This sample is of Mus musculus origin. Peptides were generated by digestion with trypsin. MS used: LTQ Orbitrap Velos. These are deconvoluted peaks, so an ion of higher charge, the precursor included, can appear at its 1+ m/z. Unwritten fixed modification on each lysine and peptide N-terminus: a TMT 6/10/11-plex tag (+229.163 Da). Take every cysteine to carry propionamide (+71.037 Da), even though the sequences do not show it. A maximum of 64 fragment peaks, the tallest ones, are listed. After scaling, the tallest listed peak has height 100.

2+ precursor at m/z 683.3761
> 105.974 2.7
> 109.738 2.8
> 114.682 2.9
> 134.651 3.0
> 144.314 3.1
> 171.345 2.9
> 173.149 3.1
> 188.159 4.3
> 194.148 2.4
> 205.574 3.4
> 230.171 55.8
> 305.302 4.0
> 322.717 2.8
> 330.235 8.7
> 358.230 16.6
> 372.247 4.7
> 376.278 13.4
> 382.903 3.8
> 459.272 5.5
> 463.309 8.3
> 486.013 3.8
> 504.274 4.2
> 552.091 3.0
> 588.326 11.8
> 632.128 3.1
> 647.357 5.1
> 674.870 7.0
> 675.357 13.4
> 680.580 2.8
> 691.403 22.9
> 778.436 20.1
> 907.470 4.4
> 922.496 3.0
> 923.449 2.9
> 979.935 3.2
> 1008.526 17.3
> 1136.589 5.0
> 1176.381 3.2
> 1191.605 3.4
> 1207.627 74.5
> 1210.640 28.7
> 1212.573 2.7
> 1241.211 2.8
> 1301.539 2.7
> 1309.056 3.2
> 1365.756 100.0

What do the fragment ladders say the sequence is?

The neutral mass of the precursor (m/z 683.3761, 2+) is 1364.738 Da.

From a start of water plus a proton (19.018), the y ions read from the C-terminal end:
y1 376.278: +357.260 = K(+229.16)
y2 463.309: +87.031 = S
y4 691.403: +228.094 = a gap consistent with D + L/I, or E + V, or M + P, or N + N
y5 778.436: +87.033 = S
y6 907.470: +129.034 = E
y7 1008.526: +101.056 = T
Step from the last y ion to MH+: 357.22 = Q with the terminal +229.16

b ladder, read from the N-terminal end, beginning with a proton (1.007):
b1 358.230: +357.223 = Q with the terminal +229.16
b3 588.326: +230.096 = a gap consistent with E + T, or M + V
b4 675.357: +87.031 = S

Partial sequence: QTES[228.094 Da]SK.

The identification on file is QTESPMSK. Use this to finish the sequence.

228.094 = PM (calculated 228.093)
The whole peptide comes to 1364.738 Da, against 1364.738 measured.

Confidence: 99%
Assignments: 376.278: y1, 463.309: y2, 691.403: y4, 778.436: y5, 907.470: y6, 1008.526: y7, 358.230: b1, 588.326: b3, 675.357: b4, 330.235: a1, 647.357: a4, 674.870: parent-NH3++, 1365.756: parent, 230.171: cleaved tag